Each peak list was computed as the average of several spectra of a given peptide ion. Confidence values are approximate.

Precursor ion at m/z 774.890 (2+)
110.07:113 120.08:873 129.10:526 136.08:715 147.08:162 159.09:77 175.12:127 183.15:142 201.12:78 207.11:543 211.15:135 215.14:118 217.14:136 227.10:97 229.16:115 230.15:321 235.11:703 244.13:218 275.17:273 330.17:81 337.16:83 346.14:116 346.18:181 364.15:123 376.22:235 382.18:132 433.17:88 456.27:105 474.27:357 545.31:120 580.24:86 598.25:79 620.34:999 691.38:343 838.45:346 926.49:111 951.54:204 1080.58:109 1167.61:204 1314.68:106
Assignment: YAFSEIFAPFTKQ (confidence 99%)
Calculated mass: 1547.7660 Da; From protein: Probable bifunctional chitinase/lysozyme (chiA, P13656); Location: 885-897; Order taken from the database: Y1-A2, P9-F10
Assigned peaks:
  620.34 y5
  120.08 imm. F
  136.08 imm. Y
  235.11 b2
  207.11 a2
  474.27 internal PFTK
  838.45 y7
  691.38 y6
  230.15 internal TK
  275.17 y2
  376.22 y3
  1167.61 y10
  951.54 y8
  346.18 internal PFT
  147.08 y1
  382.18 b3
  364.15 internal FSE
  346.14 internal FSE-H2O
  1080.58 y9
  1314.68 y11
  580.24 b5-H2O
  330.17 internal SEI
  598.25 b5

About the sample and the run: organism=Escherichia coli. MS2 fragmentation method: HCD.